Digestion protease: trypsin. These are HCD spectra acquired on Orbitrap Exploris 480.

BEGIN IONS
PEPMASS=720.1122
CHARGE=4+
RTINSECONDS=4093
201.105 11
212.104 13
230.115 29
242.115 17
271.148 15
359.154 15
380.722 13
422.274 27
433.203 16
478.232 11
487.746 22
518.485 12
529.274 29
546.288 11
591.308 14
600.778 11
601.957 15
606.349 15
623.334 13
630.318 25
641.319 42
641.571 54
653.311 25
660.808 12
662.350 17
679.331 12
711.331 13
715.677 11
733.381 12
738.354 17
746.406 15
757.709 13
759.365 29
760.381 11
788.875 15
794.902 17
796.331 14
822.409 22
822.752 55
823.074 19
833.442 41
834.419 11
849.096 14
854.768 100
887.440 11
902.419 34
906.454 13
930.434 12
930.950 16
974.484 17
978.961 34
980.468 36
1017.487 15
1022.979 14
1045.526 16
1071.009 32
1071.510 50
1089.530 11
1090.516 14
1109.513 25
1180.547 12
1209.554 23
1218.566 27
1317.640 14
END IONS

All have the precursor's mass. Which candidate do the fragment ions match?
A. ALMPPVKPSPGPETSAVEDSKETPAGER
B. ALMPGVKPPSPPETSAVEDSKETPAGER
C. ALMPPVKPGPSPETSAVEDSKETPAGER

A - ALMPPVKPSPGPETSAVEDSKETPAGER. Matching the b and y ions to the spectrum gives 15 for A, 12 for B and 13 for C.

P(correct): 99%
Explained peaks: 529.274 -> y5, 630.318 -> y6, 759.365 -> y7, 974.484 -> y9, 487.746 -> y9++, 1089.530 -> y10, 1218.566 -> y11, 1317.640 -> y12, 738.354 -> y14++, 788.875 -> y15++, 930.434 -> y18++, 978.961 -> y19++, 1071.009 -> y21++, 822.409 -> y24+++, 854.768 -> y25+++, 1071.510 -> y10-H2O, 600.778 -> y11-H2O++, 242.115 -> int(SPG), 422.274 -> int(PPVK)